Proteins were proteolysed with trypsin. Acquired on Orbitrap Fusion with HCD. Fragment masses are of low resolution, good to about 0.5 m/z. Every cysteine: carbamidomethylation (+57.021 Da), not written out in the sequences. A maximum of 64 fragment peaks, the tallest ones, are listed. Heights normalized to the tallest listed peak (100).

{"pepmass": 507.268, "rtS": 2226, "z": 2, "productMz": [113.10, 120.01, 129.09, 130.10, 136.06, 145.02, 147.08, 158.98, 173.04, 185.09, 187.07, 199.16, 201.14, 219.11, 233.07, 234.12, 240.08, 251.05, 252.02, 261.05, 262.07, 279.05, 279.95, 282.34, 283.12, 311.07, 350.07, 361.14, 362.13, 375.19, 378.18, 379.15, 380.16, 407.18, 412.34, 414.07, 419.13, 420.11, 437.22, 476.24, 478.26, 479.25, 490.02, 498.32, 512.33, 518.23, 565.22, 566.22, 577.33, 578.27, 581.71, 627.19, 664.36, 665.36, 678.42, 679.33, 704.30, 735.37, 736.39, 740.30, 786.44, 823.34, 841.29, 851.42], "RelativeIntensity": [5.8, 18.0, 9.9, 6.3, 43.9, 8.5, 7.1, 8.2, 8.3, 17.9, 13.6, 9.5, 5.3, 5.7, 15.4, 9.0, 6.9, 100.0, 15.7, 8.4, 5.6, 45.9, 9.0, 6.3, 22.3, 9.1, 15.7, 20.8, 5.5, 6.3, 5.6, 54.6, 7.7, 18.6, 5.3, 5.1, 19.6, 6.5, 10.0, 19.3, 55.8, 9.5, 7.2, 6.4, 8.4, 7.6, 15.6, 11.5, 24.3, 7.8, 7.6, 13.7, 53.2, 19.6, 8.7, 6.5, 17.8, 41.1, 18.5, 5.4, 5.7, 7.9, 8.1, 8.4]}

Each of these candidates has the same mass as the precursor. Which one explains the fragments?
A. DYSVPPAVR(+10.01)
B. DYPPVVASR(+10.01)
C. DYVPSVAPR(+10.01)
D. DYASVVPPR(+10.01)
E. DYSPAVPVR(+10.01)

D, DYASVVPPR(+10.01). Series b and y, matched ions: 3 for A, 3 for B, 5 for C, 11 for D and 3 for E.

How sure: secure, 99%
Annotated peaks: immonium Y (136.06), y1 (185.09), a2 (251.05), b2-H2O (261.05), b2 (279.05), b3 (350.07), y3-H2O (361.14), y3 (379.15), y3 M+1 (380.16), b4-H2O (419.13), b4 (437.22), y4 (478.26), y4 M+1 (479.25), precursor-H2O++ (498.32), b5-H2O (518.23), y5 (577.33), y5 M+1 (578.27), y6 (664.36), y6 M+1 (665.36), a7 (704.30), y7 (735.37), y7 M+1 (736.39)